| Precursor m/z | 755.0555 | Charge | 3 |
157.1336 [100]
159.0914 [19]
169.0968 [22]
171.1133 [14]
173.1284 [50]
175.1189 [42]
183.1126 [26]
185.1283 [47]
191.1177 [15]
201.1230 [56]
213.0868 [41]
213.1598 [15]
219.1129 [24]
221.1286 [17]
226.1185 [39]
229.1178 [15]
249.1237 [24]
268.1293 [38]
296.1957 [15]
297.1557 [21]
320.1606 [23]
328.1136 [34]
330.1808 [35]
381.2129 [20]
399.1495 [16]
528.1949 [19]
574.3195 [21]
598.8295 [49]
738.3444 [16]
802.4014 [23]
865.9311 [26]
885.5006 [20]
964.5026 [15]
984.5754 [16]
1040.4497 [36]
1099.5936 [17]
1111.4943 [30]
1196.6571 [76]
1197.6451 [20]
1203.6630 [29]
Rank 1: unassigned

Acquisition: In terms of species, the sample is from Homo sapiens. The sample: strain: HBLAK; material: cultured cells; genotype: empty vector control; health: benign urothelial; medium: CnT-Prime epithelial culture medium. Digestion of the proteins employed trypsin. Setup: Q Exactive, HCD.